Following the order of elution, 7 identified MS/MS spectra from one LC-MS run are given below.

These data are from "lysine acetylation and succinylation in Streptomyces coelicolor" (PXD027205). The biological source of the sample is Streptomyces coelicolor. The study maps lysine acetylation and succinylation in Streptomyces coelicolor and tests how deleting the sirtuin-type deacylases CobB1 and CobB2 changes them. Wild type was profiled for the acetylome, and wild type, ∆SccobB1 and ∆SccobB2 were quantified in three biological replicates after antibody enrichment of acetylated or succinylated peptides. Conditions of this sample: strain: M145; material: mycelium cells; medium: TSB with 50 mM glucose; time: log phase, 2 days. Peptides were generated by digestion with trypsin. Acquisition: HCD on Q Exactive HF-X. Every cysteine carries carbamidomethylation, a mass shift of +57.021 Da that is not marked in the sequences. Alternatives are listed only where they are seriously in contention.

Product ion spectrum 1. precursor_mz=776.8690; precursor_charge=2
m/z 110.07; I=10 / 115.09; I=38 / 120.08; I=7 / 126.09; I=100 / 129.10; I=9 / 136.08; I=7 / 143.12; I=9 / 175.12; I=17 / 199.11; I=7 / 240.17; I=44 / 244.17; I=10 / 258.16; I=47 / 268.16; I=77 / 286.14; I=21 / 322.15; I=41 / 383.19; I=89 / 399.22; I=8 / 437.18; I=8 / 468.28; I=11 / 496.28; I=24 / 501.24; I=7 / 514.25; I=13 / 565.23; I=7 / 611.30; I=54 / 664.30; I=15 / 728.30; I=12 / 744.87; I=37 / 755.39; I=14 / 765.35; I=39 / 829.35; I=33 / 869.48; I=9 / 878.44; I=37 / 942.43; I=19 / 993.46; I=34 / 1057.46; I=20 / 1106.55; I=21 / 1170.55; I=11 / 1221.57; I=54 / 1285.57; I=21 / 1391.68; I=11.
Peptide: PK[+42.0106]DLDITYQDM[+15.9949]R (99%)
Formula: C66H105N17O24S
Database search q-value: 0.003
Observed mass: 1551.723 Da
Matched peaks:
m/z 110.07; I=10 = ? / 115.09; I=38 = ? / 120.08; I=7 = ? / 126.09; I=100 = imm(K(ac)-NH3) / 129.10; I=9 = ? / 136.08; I=7 = imm(Y) / 143.12; I=9 = imm(K(ac)) / 175.12; I=17 = y1 / 199.11; I=7 = ? / 240.17; I=44 = a2 / 244.17; I=10 = ? / 258.16; I=47 = y2-CH4SO / 268.16; I=77 = b2 / 286.14; I=21 = internal K[+42.0106]D / 322.15; I=41 = y2 / 383.19; I=89 = b3 / 399.22; I=8 = internal K[+42.0106]DL / 437.18; I=8 = y3 / 468.28; I=11 = a4 / 496.28; I=24 = b4 / 501.24; I=7 = y4-CH4SO / 514.25; I=13 = internal K[+42.0106]DLD / 565.23; I=7 = y4 / 611.30; I=54 = b5 / 664.30; I=15 = y5-CH4SO / 728.30; I=12 = y5 / 744.87; I=37 = parent-CH4SO^2 / 755.39; I=14 = ? / 765.35; I=39 = y6-CH4SO / 829.35; I=33 = y6 / 869.48; I=9 = ? / 878.44; I=37 = y7-CH4SO / 942.43; I=19 = y7 / 993.46; I=34 = y8-CH4SO / 1057.46; I=20 = y8 / 1106.55; I=21 = y9-CH4SO / 1170.55; I=11 = y9 / 1221.57; I=54 = y10-CH4SO / 1285.57; I=21 = y10 / 1391.68; I=11 = y11-CH4SO.

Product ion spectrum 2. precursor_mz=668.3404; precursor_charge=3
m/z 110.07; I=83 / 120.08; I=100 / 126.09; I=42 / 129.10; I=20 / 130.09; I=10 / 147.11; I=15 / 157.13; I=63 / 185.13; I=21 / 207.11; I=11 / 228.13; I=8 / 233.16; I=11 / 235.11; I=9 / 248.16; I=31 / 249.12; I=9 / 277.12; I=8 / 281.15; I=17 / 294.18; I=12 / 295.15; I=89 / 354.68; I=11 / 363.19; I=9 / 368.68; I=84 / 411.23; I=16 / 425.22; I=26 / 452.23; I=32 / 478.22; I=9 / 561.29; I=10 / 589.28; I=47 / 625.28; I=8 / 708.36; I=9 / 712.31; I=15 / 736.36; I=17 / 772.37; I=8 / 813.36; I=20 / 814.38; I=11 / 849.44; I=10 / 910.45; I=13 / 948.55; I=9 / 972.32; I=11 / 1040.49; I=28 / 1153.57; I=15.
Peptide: HSNLHFIIGK[+42.0106]TSFDDTK with an M+1 precursor (99%)
Formula: C90H136N24O28
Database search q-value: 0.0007
Observed mass: 2001.999 Da (M+1 peak)
Matched peaks:
m/z 110.07; I=83 = imm(H) / 120.08; I=100 = imm(F) / 126.09; I=42 = imm(K(ac)-NH3) / 129.10; I=20 = y1-H2O / 130.09; I=10 = y1-NH3 / 147.11; I=15 = y1 / 157.13; I=63 = ? / 185.13; I=21 = ? / 207.11; I=11 = internal SF-CO / 228.13; I=8 = internal NL / 233.16; I=11 = ? / 235.11; I=9 = internal SF / 248.16; I=31 = y2 / 249.12; I=9 = ? / 277.12; I=8 = ? / 281.15; I=17 = ? / 294.18; I=12 = ? / 295.15; I=89 = b5^2 / 354.68; I=11 = ? / 363.19; I=9 = y3 / 368.68; I=84 = b6^2 / 411.23; I=16 = ? / 425.22; I=26 = b7^2 / 452.23; I=32 = b4 / 478.22; I=9 = y4 / 561.29; I=10 = a5 / 589.28; I=47 = b5 / 625.28; I=8 = y5 / 708.36; I=9 = a6 / 712.31; I=15 = ? / 736.36; I=17 = b6 / 772.37; I=8 = ? / 813.36; I=20 = y7 / 814.38; I=11 = ? / 849.44; I=10 = b7 / 910.45; I=13 = ? / 948.55; I=9 = ? / 972.32; I=11 = ? / 1040.49; I=28 = y9 / 1153.57; I=15 = y10.

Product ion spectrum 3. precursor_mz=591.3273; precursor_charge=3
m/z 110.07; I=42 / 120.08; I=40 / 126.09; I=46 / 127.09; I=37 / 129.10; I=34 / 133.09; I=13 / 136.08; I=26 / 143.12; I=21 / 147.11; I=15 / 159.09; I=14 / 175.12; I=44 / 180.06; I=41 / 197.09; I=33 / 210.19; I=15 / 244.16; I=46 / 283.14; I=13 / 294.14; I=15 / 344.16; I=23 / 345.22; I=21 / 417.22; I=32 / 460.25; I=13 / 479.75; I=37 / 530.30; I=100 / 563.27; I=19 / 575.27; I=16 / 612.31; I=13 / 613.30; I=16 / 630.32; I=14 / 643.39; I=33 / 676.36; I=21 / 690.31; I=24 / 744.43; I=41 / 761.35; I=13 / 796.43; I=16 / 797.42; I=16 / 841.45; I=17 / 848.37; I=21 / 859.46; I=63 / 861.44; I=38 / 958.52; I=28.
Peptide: QTGK[+43.0058]TALAVDTIINQR (85%)
Formula: C74H130N24O26
Observed mass: 1770.960 Da
Matched peaks:
m/z 110.07; I=42 = ? / 120.08; I=40 = ? / 126.09; I=46 = ? / 127.09; I=37 = ? / 129.10; I=34 = ? / 133.09; I=13 = ? / 136.08; I=26 = ? / 143.12; I=21 = ? / 147.11; I=15 = ? / 159.09; I=14 = ? / 175.12; I=44 = y1 / 180.06; I=41 = ? / 197.09; I=33 = ? / 210.19; I=15 = ? / 244.16; I=46 = ? / 283.14; I=13 = ? / 294.14; I=15 = ? / 344.16; I=23 = ? / 345.22; I=21 = ? / 417.22; I=32 = y3 / 460.25; I=13 = ? / 479.75; I=37 = ? / 530.30; I=100 = y4 / 563.27; I=19 = ? / 575.27; I=16 = ? / 612.31; I=13 = b6-H2O / 613.30; I=16 = ? / 630.32; I=14 = b6 / 643.39; I=33 = y5 / 676.36; I=21 = ? / 690.31; I=24 = ? / 744.43; I=41 = y6 / 761.35; I=13 = ? / 796.43; I=16 = b8-H2O / 797.42; I=16 = ? / 841.45; I=17 = y7-H2O / 848.37; I=21 = ? / 859.46; I=63 = y7 / 861.44; I=38 = ? / 958.52; I=28 = ?.

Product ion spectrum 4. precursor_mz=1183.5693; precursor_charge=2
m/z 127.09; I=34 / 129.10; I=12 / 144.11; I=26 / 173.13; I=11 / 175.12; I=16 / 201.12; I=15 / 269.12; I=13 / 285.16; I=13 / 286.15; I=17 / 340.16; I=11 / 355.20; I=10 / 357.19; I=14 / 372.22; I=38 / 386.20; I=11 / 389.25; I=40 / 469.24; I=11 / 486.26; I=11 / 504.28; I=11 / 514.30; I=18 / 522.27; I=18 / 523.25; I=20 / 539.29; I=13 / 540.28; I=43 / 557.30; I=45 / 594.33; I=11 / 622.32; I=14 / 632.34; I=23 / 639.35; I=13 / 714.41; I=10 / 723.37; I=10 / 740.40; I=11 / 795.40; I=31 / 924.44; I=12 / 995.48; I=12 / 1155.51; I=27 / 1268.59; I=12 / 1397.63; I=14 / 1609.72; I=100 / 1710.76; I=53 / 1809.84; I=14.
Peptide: SLK[+43.0058]NAVTPDEICAEYGADTLR (90%)
Formula: C99H160N28O37S
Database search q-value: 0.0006
Observed mass: 2365.124 Da
Matched peaks:
m/z 127.09; I=34 = ? / 129.10; I=12 = ? / 144.11; I=26 = ? / 173.13; I=11 = a2 / 175.12; I=16 = y1 / 201.12; I=15 = b2 / 269.12; I=13 = ? / 285.16; I=13 = internal NAV / 286.15; I=17 = internal K[+43.0058]N / 340.16; I=11 = ? / 355.20; I=10 = b3-NH3 / 357.19; I=14 = internal K[+43.0058]NA / 372.22; I=38 = b3 / 386.20; I=11 = internal NAVT / 389.25; I=40 = y3 / 469.24; I=11 = b4-NH3 / 486.26; I=11 = b4 / 504.28; I=11 = y4 / 514.30; I=18 = ? / 522.27; I=18 = ? / 523.25; I=20 = ? / 539.29; I=13 = b5-H2O / 540.28; I=43 = b5-NH3 / 557.30; I=45 = b5 / 594.33; I=11 = ? / 622.32; I=14 = ? / 632.34; I=23 = y6 / 639.35; I=13 = b6-NH3 / 714.41; I=10 = ? / 723.37; I=10 = ? / 740.40; I=11 = b7-NH3 / 795.40; I=31 = y7 / 924.44; I=12 = y8 / 995.48; I=12 = y9 / 1155.51; I=27 = y10 / 1268.59; I=12 = y11 / 1397.63; I=14 = y12 / 1609.72; I=100 = y14 / 1710.76; I=53 = y15 / 1809.84; I=14 = y16.

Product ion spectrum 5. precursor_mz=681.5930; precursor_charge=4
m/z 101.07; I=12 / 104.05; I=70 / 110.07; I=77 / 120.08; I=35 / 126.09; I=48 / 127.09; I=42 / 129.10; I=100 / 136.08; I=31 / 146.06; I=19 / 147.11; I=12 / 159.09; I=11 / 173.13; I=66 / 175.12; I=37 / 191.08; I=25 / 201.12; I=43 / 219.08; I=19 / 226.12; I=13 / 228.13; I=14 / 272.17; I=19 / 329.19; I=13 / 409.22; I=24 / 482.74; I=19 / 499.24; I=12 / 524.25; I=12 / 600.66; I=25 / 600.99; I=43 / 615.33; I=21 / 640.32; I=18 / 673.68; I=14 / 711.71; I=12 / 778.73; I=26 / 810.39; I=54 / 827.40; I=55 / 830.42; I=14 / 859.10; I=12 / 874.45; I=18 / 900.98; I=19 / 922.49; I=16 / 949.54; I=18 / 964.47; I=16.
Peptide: MSK[+42.0106]SN[+0.9840]LTGIKPQDLTTHFGVDAYR with an M+1 precursor (90%)
Formula: C119H188N32O39S
Observed mass: 2722.343 Da (M+1 peak)
Matched peaks:
m/z 101.07; I=12 = imm(Q) / 104.05; I=70 = imm(M) / 110.07; I=77 = imm(H) / 120.08; I=35 = imm(F) / 126.09; I=48 = imm(K(ac)-NH3) / 127.09; I=42 = ? / 129.10; I=100 = ? / 136.08; I=31 = imm(Y) / 146.06; I=19 = ? / 147.11; I=12 = ? / 159.09; I=11 = ? / 173.13; I=66 = ? / 175.12; I=37 = y1 / 191.08; I=25 = a2 / 201.12; I=43 = ? / 219.08; I=19 = b2 / 226.12; I=13 = internal PQ / 228.13; I=14 = ? / 272.17; I=19 = ? / 329.19; I=13 = ? / 409.22; I=24 = y3 / 482.74; I=19 = y8^2 / 499.24; I=12 = ? / 524.25; I=12 = y4 / 600.66; I=25 = ? / 600.99; I=43 = ? / 615.33; I=21 = ? / 640.32; I=18 = y11^2 / 673.68; I=14 = y18^3 / 711.71; I=12 = ? / 778.73; I=26 = y21^3 / 810.39; I=54 = y14^2 / 827.40; I=55 = y7 / 830.42; I=14 = ? / 859.10; I=12 = ? / 874.45; I=18 = y15^2 / 900.98; I=19 = ? / 922.49; I=16 = ? / 949.54; I=18 = ? / 964.47; I=16 = y8.

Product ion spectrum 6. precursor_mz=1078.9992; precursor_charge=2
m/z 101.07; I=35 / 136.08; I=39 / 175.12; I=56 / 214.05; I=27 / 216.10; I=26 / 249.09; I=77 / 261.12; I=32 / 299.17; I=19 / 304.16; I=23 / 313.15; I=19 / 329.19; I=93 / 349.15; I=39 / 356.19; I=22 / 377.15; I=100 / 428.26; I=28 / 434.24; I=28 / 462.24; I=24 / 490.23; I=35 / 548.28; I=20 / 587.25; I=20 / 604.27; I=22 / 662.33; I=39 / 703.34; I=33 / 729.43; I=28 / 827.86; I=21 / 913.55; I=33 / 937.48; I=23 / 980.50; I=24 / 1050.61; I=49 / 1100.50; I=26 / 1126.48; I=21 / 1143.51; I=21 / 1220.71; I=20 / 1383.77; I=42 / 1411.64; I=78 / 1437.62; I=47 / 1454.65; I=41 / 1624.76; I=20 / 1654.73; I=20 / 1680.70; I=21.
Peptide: TM[+15.9949]QLNVGGNMDFK[+43.0058]NMLER (85%)
Formula: C88H145N27O30S3
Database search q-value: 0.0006
Observed mass: 2155.984 Da
Matched peaks:
m/z 101.07; I=35 = imm(Q) / 136.08; I=39 = ? / 175.12; I=56 = y1 / 214.05; I=27 = ? / 216.10; I=26 = ? / 249.09; I=77 = b2 / 261.12; I=32 = ? / 299.17; I=19 = ? / 304.16; I=23 = y2 / 313.15; I=19 = b3-CH4SO / 329.19; I=93 = ? / 349.15; I=39 = a3 / 356.19; I=22 = internal QLN / 377.15; I=100 = b3 / 428.26; I=28 = ? / 434.24; I=28 = ? / 462.24; I=24 = a4 / 490.23; I=35 = b4 / 548.28; I=20 = y4 / 587.25; I=20 = b5-NH3 / 604.27; I=22 = b5 / 662.33; I=39 = y5 / 703.34; I=33 = b6 / 729.43; I=28 = ? / 827.86; I=21 = ? / 913.55; I=33 = ? / 937.48; I=23 = ? / 980.50; I=24 = y7 / 1050.61; I=49 = ? / 1100.50; I=26 = ? / 1126.48; I=21 = ? / 1143.51; I=21 = ? / 1220.71; I=20 = ? / 1383.77; I=42 = ? / 1411.64; I=78 = ? / 1437.62; I=47 = y12-NH3 / 1454.65; I=41 = y12 / 1624.76; I=20 = ? / 1654.73; I=20 = ? / 1680.70; I=21 = ?.

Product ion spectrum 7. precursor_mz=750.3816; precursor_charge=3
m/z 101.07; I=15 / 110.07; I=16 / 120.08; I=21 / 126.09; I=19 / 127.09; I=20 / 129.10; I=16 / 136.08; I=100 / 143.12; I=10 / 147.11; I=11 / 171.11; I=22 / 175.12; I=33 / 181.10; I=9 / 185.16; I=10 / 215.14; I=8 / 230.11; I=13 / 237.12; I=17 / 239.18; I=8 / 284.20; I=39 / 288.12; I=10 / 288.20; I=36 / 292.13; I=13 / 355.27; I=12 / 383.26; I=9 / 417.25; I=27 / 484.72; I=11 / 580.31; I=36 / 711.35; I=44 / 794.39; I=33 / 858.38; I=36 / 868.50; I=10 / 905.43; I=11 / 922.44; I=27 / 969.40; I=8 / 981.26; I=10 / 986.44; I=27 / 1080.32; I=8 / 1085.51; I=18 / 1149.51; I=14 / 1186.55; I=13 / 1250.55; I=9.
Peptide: IGLVSK[+42.0106]SGTLTYQM[+15.9949]MYELR with an M+1 precursor (98%)
Formula: C99H162N24O31S2
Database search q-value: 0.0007
Observed mass: 2248.123 Da (M+1 peak)
Matched peaks:
m/z 101.07; I=15 = imm(Q) / 110.07; I=16 = ? / 120.08; I=21 = ? / 126.09; I=19 = imm(K(ac)-NH3) / 127.09; I=20 = ? / 129.10; I=16 = ? / 136.08; I=100 = imm(Y) / 143.12; I=10 = a2 / 147.11; I=11 = ? / 171.11; I=22 = b2 / 175.12; I=33 = y1 / 181.10; I=9 = ? / 185.16; I=10 = ? / 215.14; I=8 = internal TL / 230.11; I=13 = ? / 237.12; I=17 = ? / 239.18; I=8 = ? / 284.20; I=39 = b3 / 288.12; I=10 = ? / 288.20; I=36 = y2 / 292.13; I=13 = internal YQ / 355.27; I=12 = a4 / 383.26; I=9 = b4 / 417.25; I=27 = y3 / 484.72; I=11 = y7-H2O^2 / 580.31; I=36 = y4 / 711.35; I=44 = y5 / 794.39; I=33 = y6-CH4SO / 858.38; I=36 = y6 / 868.50; I=10 = ? / 905.43; I=11 = ? / 922.44; I=27 = y7-CH4SO / 969.40; I=8 = ? / 981.26; I=10 = ? / 986.44; I=27 = y7 / 1080.32; I=8 = ? / 1085.51; I=18 = y8-CH4SO / 1149.51; I=14 = y8 / 1186.55; I=13 = y9-CH4SO / 1250.55; I=9 = y9.